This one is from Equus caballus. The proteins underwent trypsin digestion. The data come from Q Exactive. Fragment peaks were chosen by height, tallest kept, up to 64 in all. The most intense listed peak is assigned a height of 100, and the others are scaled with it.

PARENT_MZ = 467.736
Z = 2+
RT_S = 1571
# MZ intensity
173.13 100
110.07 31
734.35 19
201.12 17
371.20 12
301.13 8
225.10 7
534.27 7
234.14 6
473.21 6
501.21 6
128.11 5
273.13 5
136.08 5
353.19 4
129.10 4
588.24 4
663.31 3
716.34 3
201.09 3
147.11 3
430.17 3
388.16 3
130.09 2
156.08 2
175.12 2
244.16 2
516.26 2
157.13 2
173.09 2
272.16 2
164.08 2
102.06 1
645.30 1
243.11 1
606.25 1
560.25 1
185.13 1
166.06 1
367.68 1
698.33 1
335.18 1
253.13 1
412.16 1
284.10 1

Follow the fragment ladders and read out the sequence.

Charge 2+ and m/z 467.736 put the neutral mass of the precursor at 933.457 Da.

y series (read from the C-terminus; start 19.018, water plus a proton):
y1 147.11: +128.09 = K
y2 234.14: +87.03 = S
y3 371.20: +137.06 = H
y4 534.27: +163.07 = Y
y5 663.31: +129.04 = E
y6 734.35: +71.04 = A
Subtract the last y ion from the whole peptide (MH+): 200.11 = a gap, perhaps L/I + S, or T + V

b series, read from the N-terminus, starting from a proton (1.007):
b2 201.12: +200.11 = a gap, perhaps L/I + S, or T + V
b3 272.16: +71.04 = A

So far the sequence reads [200.11 Da]AEYHSK, with masses in place of the unread parts.

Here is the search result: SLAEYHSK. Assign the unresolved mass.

200.11: SL, 200.116 by calculation
The whole peptide comes to 933.456 Da, against 933.457 measured.

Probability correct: 0.99
Ions assigned: 147.11 = y1; 234.14 = y2; 371.20 = y3; 534.27 = y4; 663.31 = y5; 734.35 = y6; 367.68 = y6^2; 201.12 = b2; 272.16 = b3; 129.10 = y1-H2O; 130.09 = y1-NH3; 353.19 = y3-H2O; 516.26 = y4-H2O; 645.30 = y5-H2O; 716.34 = y6-H2O; 173.13 = a2; 244.16 = a3; 157.13 = internal LA-CO; 173.09 = internal AE-CO; 185.13 = internal LA; 201.09 = internal AE; 225.10 = internal HS; 273.13 = internal YH-CO; 301.13 = internal YH; 388.16 = internal YHS; 412.16 = internal EYH-H2O; 430.17 = internal EYH; 501.21 = internal AEYH; 102.06 = immonium E; 110.07 = immonium H; 136.08 = immonium Y